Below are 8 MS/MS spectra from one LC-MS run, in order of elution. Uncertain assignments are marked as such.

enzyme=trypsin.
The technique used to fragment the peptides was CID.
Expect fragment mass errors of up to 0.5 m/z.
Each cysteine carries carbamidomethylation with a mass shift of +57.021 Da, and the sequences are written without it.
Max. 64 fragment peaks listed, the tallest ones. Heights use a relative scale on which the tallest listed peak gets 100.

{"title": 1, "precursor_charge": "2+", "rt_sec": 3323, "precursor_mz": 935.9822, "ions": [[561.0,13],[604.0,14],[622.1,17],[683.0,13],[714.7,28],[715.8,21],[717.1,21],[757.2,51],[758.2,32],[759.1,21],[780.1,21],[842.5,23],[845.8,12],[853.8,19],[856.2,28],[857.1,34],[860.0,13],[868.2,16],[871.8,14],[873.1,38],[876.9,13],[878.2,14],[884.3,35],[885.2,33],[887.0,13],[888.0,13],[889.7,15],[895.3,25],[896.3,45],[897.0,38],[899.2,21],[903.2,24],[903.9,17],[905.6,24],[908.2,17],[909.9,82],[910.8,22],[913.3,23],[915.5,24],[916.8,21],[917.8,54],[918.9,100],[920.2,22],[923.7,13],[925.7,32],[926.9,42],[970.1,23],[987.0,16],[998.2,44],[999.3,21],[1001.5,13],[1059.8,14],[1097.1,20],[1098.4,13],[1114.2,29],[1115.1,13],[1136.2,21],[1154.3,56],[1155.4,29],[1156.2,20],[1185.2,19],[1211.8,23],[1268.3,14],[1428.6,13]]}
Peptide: M[+15.9949]VNNEIGVIQPVDEIGK
Est. probability: 35%
Measured neutral mass: 1869.950 Da
Assignments: 561.0 = y(5); 604.0 = b(5); 717.1 = b(6); 757.2 = y(7); 758.2 = y(7) 13C; 856.2 = b(8)-NH3; 868.2 = y(8)-NH3; 873.1 = b(8); 885.2 = y(8); 926.9 = precursor-H2O^2; 998.2 = y(9); 999.3 = y(9) 13C; 1114.2 = b(10); 1115.1 = b(10) 13C; 1154.3 = y(11); 1155.4 = y(11) 13C

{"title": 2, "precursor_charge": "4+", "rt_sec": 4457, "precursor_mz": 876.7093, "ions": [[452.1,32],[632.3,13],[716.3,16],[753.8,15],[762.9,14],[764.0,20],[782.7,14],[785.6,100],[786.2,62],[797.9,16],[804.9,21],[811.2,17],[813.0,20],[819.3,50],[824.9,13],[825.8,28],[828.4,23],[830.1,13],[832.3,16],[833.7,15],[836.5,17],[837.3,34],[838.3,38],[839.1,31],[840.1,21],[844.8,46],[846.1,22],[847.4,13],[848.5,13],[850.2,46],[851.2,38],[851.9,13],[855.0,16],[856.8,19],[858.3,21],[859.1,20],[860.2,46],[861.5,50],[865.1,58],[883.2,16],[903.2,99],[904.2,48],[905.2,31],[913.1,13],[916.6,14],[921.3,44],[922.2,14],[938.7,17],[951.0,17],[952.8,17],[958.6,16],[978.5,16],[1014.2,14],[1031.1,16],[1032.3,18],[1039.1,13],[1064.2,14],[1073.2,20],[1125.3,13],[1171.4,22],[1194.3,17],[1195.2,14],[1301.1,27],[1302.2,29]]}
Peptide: GTITLSVTQSKPETGEVIGVFQSLQPSDTDLGAK
Est. probability: 90%
Modifications: none | Error: +1.1 ppm | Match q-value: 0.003 | Measured neutral mass: 3502.808 Da
Assignments: 452.1 = y(9)^2; 865.1 = b(17)^2; 903.2 = y(9); 904.2 = y(9) 13C; 921.3 = b(18)^2; 1031.1 = y(20)^2; 1064.2 = b(21)-H2O^2; 1301.1 = b(25)^2; 1302.2 = y(25)^2

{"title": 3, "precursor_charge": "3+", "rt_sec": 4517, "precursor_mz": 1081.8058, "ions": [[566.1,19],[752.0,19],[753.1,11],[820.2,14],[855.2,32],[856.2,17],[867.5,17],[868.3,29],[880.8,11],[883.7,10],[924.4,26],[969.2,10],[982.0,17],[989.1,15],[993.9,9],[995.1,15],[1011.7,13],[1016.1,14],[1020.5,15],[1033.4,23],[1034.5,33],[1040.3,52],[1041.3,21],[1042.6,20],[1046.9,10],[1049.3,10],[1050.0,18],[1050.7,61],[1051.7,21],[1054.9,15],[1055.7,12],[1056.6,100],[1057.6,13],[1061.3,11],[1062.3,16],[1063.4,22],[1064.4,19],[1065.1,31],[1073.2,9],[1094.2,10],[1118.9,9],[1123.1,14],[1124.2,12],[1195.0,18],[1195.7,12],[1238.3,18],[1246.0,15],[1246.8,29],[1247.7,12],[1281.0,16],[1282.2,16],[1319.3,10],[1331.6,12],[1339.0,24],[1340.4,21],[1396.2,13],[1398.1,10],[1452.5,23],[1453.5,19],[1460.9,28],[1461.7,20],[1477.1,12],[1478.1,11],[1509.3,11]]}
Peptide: DPTQQTAIDNFM[+15.9949]VQELDGTQNEWGW[+15.9949]CK
Est. probability: 30%
Competing matches: DPTQQTAIDNFM[+15.9949]VQELDGTQNEW[+15.9949]GWCK (10%)
The fragments leave the site open.
Measured neutral mass: 3242.396 Da
Assignments (best match): 566.1 = y(4); 752.0 = y(5); 753.1 = y(5) 13C; 855.2 = b(8); 856.2 = b(8) 13C; 883.7 = y(14)^2; 924.4 = b(16)^2 or y(15)-H2O^2; 982.0 = b(17)^2; 995.1 = y(7); 1195.0 = y(19)^2; 1509.3 = y(12)

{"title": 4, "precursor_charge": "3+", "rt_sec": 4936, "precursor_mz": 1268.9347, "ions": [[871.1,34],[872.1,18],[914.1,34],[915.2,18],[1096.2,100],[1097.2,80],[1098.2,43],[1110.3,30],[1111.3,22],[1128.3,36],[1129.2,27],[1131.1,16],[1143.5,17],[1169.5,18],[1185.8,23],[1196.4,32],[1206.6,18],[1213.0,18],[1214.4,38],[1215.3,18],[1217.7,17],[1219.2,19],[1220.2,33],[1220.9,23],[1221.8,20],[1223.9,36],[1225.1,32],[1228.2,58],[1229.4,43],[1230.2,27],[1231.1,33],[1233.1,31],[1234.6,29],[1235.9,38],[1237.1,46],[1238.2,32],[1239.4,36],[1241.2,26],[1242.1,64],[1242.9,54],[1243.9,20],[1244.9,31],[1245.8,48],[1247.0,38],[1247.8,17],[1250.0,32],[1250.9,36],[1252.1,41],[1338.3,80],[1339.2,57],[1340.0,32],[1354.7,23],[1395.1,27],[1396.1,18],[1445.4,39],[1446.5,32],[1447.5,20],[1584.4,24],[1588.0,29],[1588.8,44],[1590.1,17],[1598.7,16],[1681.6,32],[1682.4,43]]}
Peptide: SDPAAPVYITIGDGGNLEGLVYEM[+15.9949]TQPQPDYSAYR at M+1
Est. probability: 45%
Measured neutral mass: 3803.782 Da (M+1 peak)
Assignments: 871.1 = y(7); 872.1 = y(7) 13C; 914.1 = b(9) or b(19)^2; 1096.2 = y(9); 1097.2 = y(9) 13C; 1128.3 = b(11); 1129.2 = b(11) 13C; 1223.9 = y(21)^2; 1338.3 = y(24)^2; 1354.7 = b(26)^2; 1395.1 = y(25)^2; 1445.4 = y(26)^2; 1584.4 = y(13)-NH3; 1681.6 = y(30)^2

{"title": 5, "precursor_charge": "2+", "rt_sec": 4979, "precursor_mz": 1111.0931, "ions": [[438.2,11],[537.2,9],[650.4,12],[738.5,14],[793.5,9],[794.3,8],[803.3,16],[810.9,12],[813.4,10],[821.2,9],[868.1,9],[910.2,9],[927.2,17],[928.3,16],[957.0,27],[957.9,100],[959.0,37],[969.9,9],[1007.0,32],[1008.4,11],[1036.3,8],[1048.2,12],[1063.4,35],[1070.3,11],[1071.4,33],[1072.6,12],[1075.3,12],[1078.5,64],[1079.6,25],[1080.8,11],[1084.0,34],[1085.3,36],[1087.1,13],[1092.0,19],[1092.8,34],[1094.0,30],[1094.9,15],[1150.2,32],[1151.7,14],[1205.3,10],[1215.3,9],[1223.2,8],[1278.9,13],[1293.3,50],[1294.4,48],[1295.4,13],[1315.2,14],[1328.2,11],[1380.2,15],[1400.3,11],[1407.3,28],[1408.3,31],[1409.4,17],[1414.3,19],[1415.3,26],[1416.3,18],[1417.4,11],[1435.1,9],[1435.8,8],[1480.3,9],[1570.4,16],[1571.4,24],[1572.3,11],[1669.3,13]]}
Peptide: IPAIGVVYNPIM[+15.9949]DELFTGVR at M+1
Est. probability: 65%
Measured neutral mass: 2220.172 Da (M+1 peak)
Assignments: 650.4 = b(7); 813.4 = b(8); 821.2 = y(7); 910.2 = b(9)-NH3; 927.2 = b(9); 969.9 = y(17)^2; 1293.3 = y(11); 1294.4 = y(11) 13C; 1407.3 = y(12); 1408.3 = y(12) 13C; 1570.4 = y(13); 1669.3 = y(14)

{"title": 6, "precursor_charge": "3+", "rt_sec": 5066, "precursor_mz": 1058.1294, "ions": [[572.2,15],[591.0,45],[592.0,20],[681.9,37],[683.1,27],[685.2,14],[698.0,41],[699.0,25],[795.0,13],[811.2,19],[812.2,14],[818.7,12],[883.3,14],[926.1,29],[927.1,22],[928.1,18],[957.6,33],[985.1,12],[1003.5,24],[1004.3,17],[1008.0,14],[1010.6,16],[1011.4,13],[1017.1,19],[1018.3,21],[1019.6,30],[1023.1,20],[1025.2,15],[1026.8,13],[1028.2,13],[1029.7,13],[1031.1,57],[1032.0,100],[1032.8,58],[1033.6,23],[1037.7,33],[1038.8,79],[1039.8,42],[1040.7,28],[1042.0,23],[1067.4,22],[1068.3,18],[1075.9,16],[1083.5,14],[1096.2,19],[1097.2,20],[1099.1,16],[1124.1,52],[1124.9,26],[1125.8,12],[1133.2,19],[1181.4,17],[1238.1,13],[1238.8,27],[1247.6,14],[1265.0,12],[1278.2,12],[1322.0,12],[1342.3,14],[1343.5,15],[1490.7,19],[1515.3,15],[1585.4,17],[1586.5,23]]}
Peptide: QEVECPDDQYILDAAEEAGIDLP[+15.9949]YSCR
Est. probability: 35%
Measured neutral mass: 3171.366 Da
Assignments: 698.0 = y(5); 811.2 = y(6); 926.1 = y(7); 927.1 = y(7) 13C; 1003.5 = b(17)^2; 1038.8 = b(18)^2; 1067.4 = b(19)^2; 1096.2 = y(9); 1124.1 = b(20)^2; 1181.4 = b(21)^2; 1238.1 = b(22)^2

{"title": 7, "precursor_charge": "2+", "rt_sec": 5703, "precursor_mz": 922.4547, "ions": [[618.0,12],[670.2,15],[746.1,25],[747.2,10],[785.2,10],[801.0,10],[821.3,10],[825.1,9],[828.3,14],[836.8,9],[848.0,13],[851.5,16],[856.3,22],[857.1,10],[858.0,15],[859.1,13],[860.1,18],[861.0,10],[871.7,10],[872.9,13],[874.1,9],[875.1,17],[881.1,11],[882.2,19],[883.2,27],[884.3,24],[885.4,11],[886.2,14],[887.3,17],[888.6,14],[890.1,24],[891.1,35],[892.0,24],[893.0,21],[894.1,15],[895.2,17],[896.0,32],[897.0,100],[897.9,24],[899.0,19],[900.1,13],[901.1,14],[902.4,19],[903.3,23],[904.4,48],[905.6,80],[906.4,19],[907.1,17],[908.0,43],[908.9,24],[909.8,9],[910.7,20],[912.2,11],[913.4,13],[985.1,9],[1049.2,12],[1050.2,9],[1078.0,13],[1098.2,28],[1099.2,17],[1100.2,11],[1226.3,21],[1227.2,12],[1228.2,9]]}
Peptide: no peptide assigned
Measured neutral mass: 1842.895 Da

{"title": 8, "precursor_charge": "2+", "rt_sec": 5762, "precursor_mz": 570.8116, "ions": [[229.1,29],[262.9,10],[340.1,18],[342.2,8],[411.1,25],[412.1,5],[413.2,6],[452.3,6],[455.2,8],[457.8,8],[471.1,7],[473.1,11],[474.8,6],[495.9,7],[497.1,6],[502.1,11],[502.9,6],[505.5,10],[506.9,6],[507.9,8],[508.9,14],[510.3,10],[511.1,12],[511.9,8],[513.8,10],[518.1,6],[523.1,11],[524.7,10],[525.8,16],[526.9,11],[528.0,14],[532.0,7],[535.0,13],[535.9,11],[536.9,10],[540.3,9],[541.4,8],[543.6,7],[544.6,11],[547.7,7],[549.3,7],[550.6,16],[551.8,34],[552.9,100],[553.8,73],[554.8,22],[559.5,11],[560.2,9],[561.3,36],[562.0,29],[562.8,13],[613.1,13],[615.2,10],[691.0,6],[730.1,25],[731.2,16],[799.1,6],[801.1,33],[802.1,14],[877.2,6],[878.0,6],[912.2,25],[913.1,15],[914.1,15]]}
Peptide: [+27.9949]-VVIADSGELPL
Est. probability: 85%
Modifications: formylation on the N-terminus | Error: +1.1 ppm | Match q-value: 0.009 | Measured neutral mass: 1139.609 Da
Assignments: 229.1 = y(2); 340.1 = b(3); 342.2 = y(3); 411.1 = b(4); 412.1 = b(4) 13C; 471.1 = y(4); 528.0 = y(5); 613.1 = b(6); 615.2 = y(6); 730.1 = y(7); 799.1 = b(8); 801.1 = y(8); 802.1 = y(8) 13C; 912.2 = b(9); 913.1 = b(9) 13C